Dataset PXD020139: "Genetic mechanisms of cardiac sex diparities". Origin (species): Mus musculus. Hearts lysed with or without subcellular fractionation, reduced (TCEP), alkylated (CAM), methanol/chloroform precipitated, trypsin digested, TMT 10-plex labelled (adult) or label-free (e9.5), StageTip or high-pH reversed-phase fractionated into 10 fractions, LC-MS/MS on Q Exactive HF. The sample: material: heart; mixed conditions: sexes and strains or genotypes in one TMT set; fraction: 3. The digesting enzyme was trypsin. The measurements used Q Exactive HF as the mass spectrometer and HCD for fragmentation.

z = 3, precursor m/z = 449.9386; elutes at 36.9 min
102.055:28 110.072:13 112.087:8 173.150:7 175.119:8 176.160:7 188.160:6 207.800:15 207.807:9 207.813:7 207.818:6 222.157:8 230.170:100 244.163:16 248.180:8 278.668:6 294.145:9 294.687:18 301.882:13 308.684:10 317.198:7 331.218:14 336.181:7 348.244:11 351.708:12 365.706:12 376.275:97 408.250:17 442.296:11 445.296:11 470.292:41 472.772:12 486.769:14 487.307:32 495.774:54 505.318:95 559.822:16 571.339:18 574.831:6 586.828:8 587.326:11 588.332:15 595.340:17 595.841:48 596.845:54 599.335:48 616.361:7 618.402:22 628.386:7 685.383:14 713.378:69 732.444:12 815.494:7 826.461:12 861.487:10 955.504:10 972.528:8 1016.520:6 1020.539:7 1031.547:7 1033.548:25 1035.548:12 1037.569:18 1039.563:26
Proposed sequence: (tmt)-TRENLEK(tmt) - 0.99
Bond coverage: 6 of 6
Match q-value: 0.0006
Taxon: Mus musculus
Residues the ladder does not order: none
Ions assigned:
102.055 28 imm E
110.072 13 ?
112.087 8 imm R-NH3
173.150 7 ?
175.119 8 ?
176.160 7 ?
188.160 6 ?
207.800 15 ?
207.807 9 ?
207.813 7 ?
207.818 6 ?
222.157 8 ?
230.170 100 tag ion
244.163 16 b2²⁺
248.180 8 ?
278.668 6 ?
294.145 9 ?
294.687 18 ?
301.882 13 ?
308.684 10 b3²⁺
317.198 7 ?
331.218 14 b1
336.181 7 ?
348.244 11 ?
351.708 12 ?
365.706 12 b4²⁺
376.275 97 y1
408.250 17 ?
442.296 11 ?
445.296 11 ?
470.292 41 b2-NH3
472.772 12 ?
486.769 14 b6²⁺
487.307 32 y2-H2O
495.774 54 ?
505.318 95 y2
559.822 16 ?
571.339 18 ?
574.831 6 ?
586.828 8 ?
587.326 11 ?
588.332 15 ?
595.340 17 ?
595.841 48 ?
596.845 54 ?
599.335 48 b3-NH3
616.361 7 b3
618.402 22 y3
628.386 7 ?
685.383 14 ?
713.378 69 b4-NH3
732.444 12 y4
815.494 7 ?
826.461 12 b5-NH3
861.487 10 y5
955.504 10 b6-NH3
972.528 8 b6
1016.520 6 ?
1020.539 7 ?
1031.547 7 ?
1033.548 25 ?
1035.548 12 ?
1037.569 18 ?
1039.563 26 ?